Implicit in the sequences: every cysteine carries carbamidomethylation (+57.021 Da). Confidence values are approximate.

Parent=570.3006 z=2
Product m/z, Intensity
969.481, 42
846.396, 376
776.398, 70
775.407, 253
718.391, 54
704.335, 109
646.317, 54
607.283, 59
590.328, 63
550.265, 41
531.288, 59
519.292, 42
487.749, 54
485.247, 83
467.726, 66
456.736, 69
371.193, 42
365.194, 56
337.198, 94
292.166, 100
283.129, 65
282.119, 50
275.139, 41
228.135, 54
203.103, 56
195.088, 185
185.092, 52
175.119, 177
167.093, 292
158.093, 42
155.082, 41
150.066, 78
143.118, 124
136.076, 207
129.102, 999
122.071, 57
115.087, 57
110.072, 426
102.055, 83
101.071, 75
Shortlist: {"GIGHGQASSAVR": "almost certain, 99%"}
Elemental formula: C46H78N18O16
Monoisotopic mass: 1138.5843 Da
Error: +2.0 ppm
Explained intensity: 34%
Backbone bonds with an ion: 7 of 11
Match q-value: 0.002
Protein: Filaggrin (FLG, P20930)
Termini: one end was not made by the enzyme
Order taken from the database: G1-I2, S8-V11
Labelled peaks: 110.072 is imm(H) | 775.407 is y8 | 175.119 is y1 | 143.118 is a2 | 337.198 is a4 | 485.247 is y10++ | 101.071 is imm(Q) | 456.736 is y9++ | 590.328 is y6 | 365.194 is b4 | 718.391 is y7 | 228.135 is b3 | 519.292 is y5 | 158.093 is y1-NH3 | 969.481 is y10 | 550.265 is b6

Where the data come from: Origin (species): Homo sapiens. Experimental condition: material: skin stratum corneum (tape strip); clinical group: normal skin. Enzyme used for proteolysis: trypsin. Instrument: Q Exactive (fragmentation by HCD).